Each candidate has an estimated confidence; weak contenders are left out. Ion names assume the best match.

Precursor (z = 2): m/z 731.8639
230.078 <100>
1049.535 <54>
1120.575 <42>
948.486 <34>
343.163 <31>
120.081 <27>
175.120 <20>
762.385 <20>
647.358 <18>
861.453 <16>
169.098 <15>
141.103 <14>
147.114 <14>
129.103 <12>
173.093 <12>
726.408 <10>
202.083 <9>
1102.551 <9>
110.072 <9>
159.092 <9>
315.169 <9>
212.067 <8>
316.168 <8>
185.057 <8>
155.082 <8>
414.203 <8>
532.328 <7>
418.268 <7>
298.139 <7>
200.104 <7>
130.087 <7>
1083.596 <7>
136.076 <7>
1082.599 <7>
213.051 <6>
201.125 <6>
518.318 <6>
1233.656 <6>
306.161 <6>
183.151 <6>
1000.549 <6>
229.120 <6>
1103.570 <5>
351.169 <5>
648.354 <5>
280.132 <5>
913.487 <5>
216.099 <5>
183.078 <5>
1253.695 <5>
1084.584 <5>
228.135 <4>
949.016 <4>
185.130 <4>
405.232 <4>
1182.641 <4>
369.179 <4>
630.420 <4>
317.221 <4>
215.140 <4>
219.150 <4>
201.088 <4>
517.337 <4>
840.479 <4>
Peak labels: y1+ at 175.120; y2+ at 306.161; y3+ at 405.232; y4+ at 518.318; y5+ at 647.358; y6+ at 762.385; y7+ at 861.453; y8+ at 948.486; y9+ at 1049.535; y10+ at 1120.575; y11+ at 1233.656; b2+ at 230.078; b3+ at 343.163; b4+ at 414.203; b2-H2O+ at 212.067; b2-NH3+ at 213.051; a2+ at 202.083; a3+ at 315.169; internal-AT-H2O at 155.082; internal-AT at 173.093; internal-LA at 185.130; internal-NL at 228.135
Proposed sequence: DNLATSVDELVMR
Confidence: 99%
Formula: C60H103N17O23S; Theoretical neutral mass: 1461.7133 Da; Error: -0.1 ppm; Intensity explained: 59%; Cleavages seen: 11 of 12; Stretches of unproven order: D1-N2

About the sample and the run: Peptides were produced with trypsin as the protease. The method of fragmentation was HCD.